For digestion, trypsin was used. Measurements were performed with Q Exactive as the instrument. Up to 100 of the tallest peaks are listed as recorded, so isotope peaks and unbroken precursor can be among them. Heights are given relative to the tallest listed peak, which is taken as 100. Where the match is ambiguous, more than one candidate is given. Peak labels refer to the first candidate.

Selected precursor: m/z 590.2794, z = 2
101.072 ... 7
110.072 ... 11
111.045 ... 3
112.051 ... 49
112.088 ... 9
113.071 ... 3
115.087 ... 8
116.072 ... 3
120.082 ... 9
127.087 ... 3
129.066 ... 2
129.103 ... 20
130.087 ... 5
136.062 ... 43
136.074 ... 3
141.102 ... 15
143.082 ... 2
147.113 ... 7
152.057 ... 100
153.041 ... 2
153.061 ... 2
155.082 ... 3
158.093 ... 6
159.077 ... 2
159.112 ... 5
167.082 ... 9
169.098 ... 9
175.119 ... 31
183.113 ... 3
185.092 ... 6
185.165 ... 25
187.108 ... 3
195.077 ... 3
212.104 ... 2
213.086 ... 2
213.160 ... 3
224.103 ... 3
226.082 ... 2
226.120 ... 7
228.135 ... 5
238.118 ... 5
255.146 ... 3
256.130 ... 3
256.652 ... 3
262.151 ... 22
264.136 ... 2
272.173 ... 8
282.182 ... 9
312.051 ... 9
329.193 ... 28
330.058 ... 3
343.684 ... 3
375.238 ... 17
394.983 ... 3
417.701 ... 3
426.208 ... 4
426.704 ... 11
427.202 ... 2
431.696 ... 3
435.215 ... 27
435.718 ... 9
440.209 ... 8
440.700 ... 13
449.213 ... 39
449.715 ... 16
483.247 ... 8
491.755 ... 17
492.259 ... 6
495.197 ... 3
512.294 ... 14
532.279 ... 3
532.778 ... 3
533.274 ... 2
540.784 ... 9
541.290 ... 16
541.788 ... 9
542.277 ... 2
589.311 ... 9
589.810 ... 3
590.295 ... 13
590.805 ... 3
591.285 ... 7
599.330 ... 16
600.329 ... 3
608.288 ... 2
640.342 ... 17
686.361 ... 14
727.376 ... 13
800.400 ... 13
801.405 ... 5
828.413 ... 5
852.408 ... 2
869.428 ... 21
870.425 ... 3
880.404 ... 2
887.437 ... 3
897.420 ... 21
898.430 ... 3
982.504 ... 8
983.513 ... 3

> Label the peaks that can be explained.
110.072 (Imm-H); 112.088 (Imm-R-NH3); 158.093 (y1-NH3); 175.119 (y1); 185.165 (a2); 213.160 (b2); 262.151 (y2); 282.182 (b3-H3PO4); 343.684 (y6^2); 375.238 (y3); 435.215 (y8-H3PO4^2); 435.718 (y8-H3PO4^2 isotope); 491.755 (y9-H3PO4^2); 492.259 (y9-H3PO4^2 isotope); 512.294 (y4); 541.290 (precursor-H3PO4^2); 541.788 (precursor-H3PO4^2 isotope); 599.330 (y5); 600.329 (y5 isotope); 686.361 (y6); 800.400 (y7); 801.405 (y7 isotope); 869.428 (y8-H3PO4); 870.425 (y8-H3PO4 isotope); 982.504 (y9-H3PO4); 983.513 (y9-H3PO4 isotope)

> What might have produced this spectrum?
VLS[Phospho]NSSHLSR
Reliability: near certain

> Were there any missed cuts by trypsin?
Count: 0.